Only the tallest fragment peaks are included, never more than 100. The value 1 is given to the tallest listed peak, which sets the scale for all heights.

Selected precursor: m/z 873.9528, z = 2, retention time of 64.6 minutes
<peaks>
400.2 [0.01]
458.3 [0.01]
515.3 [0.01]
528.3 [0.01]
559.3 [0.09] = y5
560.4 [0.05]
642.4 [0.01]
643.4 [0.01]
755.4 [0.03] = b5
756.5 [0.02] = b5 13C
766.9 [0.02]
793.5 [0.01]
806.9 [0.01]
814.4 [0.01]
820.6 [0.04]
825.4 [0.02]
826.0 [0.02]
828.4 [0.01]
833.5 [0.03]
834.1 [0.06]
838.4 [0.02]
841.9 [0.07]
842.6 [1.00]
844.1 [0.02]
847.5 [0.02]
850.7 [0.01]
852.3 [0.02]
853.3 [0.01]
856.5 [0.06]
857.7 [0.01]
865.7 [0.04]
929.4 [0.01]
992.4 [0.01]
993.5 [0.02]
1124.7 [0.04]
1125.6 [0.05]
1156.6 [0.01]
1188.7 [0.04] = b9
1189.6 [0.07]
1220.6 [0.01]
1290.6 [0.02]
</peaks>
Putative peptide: [TMT6plex]-AVQNIGNM[Oxidation]DTPVSR
ID confidence: probable
Not ruled out: none in contention
Monoisotopic mass: 1745.8933 Da
Precursor mass error: -1.3 ppm
Intensity explained: 8%
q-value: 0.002
From protein: Ras GTPase-activating protein 4 (Rasa4, Q6PFQ7)
Organism: Mus musculus
Order not fixed by the main ion series: A1-I5, G6-D9, T10-R14

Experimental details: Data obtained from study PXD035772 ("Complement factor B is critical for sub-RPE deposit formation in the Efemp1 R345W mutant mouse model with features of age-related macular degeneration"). Organism: Mus musculus. Proteolytic enzyme: trypsin. Instrument used: Orbitrap Fusion Lumos. Fragmentation used: CID. Expect fragment mass errors of up to 0.5 m/z.